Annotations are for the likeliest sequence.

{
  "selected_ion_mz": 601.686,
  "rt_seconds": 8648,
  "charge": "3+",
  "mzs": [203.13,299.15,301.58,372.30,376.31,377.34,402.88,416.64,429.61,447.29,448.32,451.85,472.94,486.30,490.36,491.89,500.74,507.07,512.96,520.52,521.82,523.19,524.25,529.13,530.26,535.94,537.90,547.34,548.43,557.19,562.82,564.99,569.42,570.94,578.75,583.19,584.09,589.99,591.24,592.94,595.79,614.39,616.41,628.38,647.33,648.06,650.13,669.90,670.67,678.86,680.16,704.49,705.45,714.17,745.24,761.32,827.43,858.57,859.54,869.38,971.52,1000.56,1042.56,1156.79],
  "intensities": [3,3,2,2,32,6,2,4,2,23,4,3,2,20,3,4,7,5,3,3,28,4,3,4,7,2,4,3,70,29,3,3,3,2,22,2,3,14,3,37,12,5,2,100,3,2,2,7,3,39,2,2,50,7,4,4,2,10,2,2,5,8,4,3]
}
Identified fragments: 376.31 y1; 447.29 y2; 548.43 y3; 616.41 b3; 858.57 b5; 971.52 b6; 486.30 b6++; 1042.56 b7; 521.82 b7++; 1156.79 b8; 578.75 b8++; 628.38 b9++; 678.86 b10++; 669.90 b10-H2O++; 705.45 b11-H2O++; 595.79 parent-H2O+++; 377.34 y1 M+1; 448.32 y2 M+1; 859.54 b5 M+1
ID: [TMT6plex]-AWEQ[Deamidated]ILANVTAK[TMT6plex] 98%
Formula: C77[13C]8H137N17[15N]2O23; Matched intensity: 67%; Bonds covered: 8 of 11; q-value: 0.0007; Protein: Acetyl-CoA synthetase (PAPYR_6378, A0ABQ8UIG0); Location: 564-575; Organism: Paratrimastix pyriformis

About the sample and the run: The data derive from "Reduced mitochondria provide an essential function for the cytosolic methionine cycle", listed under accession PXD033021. The analysed material came from Paratrimastix pyriformis. Conditions of this sample: material: cells; tmt channels: differential centrifugation subcellular fractions (LOPIT). Digestion was done with trypsin. For these measurements the instrument was Orbitrap Fusion and fragmentation was done by CID. Expect fragment mass errors of up to 0.5 m/z.